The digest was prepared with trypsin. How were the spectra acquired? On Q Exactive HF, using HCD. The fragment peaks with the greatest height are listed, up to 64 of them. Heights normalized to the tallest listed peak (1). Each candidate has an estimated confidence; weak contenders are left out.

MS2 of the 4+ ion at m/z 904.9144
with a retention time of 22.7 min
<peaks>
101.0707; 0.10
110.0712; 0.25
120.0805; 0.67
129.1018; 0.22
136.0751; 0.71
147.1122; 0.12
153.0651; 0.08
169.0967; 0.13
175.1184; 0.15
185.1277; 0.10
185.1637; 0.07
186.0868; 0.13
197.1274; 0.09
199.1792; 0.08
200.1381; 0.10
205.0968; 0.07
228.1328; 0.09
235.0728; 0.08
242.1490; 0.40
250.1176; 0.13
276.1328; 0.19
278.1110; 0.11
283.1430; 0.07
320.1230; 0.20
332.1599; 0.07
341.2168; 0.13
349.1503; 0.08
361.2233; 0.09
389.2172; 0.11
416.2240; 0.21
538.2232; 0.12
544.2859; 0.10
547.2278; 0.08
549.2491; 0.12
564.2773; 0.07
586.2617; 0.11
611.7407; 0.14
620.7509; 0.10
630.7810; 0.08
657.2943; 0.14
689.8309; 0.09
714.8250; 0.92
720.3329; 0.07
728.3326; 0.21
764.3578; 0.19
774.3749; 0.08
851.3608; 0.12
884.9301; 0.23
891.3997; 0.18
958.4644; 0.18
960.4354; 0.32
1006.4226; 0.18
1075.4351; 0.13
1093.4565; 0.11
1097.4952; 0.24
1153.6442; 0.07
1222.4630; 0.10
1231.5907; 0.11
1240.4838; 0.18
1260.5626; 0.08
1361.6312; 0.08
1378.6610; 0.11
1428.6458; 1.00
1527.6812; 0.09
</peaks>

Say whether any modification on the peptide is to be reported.
Yes, oxidation on M11.

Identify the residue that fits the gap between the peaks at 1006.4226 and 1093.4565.
Between the peaks lies a gap of 87.0339, matching serine (S), for which the residue mass is 87.0320.

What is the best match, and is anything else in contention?
AFEHTAAYDSM[Oxidation]IANYFGALVPAYHGETEQPSGR
P(correct): 0.99

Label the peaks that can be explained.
{"y13": 1428.65, "y13 2+": 714.83, "immonium Y": 136.08, "immonium F": 120.08, "int GAL": 242.15, "y9": 960.44, "immonium H": 110.07, "y10": 1097.50, "y17 2+": 884.93, "y4": 416.22, "b7": 728.33, "y14 2+": 764.36, "int FGA": 276.13, "b11": 1240.48, "b9": 1006.42, "b8": 891.40, "y18 2+": 958.46, "y1": 175.12, "b11-H2O 2+": 611.74, "b6": 657.29, "int NY-CO": 250.12, "int PA": 169.10, "b10-H2O": 1075.44, "int GALV": 341.22, "int AN": 186.09, "b15 2+": 851.36, "b10-H2O 2+": 538.22, "y10 2+": 549.25, "b10": 1093.46, "b5": 586.26, "int FGAL": 389.22, "int NY": 278.11, "int IA": 185.13, "y5": 544.29, "b11 2+": 620.75, "immonium Q": 101.07, "int VP": 197.13, "b10 2+": 547.23, "y7": 774.37, "y11": 1260.56, "int SM[Oxidation]": 235.07, "y11 2+": 630.78, "int ANY": 349.15, "int FG": 205.10, "int M[Oxidation]IA": 332.16}

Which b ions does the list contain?
b5, b6, b7, b8, b9, b10, b11 and b15.